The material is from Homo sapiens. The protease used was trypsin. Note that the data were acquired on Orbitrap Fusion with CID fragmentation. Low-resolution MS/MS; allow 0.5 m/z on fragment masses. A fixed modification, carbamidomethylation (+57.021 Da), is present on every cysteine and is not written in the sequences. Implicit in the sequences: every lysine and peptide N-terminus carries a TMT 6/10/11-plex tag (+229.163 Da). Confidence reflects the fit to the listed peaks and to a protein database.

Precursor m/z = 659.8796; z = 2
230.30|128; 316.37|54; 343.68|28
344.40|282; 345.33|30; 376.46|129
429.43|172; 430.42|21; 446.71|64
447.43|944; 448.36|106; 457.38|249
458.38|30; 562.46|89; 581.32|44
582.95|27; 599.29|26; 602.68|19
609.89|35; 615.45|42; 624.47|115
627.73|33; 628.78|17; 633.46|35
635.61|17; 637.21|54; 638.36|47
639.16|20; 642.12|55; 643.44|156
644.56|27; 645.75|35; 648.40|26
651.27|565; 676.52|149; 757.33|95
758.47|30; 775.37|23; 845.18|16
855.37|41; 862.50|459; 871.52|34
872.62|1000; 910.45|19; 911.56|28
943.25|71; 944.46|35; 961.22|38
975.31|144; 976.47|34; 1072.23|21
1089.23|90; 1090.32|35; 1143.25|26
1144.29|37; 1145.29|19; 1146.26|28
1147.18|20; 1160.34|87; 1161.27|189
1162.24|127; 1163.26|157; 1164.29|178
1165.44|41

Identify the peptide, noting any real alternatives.
NIWNDAK
Assignment confidence: 99%

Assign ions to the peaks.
{"316.37": "a1", "344.40": "b1", "376.46": "y1", "429.43": "a2 or y2-H2O", "447.43": "y2", "448.36": "y2 iso1", "457.38": "b2", "458.38": "b2 iso1", "562.46": "y3", "615.45": "a3", "643.44": "b3", "644.56": "b3 iso1", "651.27": "precursor-H2O++", "676.52": "y4", "757.33": "b4", "758.47": "b4 iso1", "855.37": "b5-NH3", "862.50": "y5", "872.62": "b5"}

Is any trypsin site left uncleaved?
None present.

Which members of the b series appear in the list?
b1, b2, b3, b4 and b5.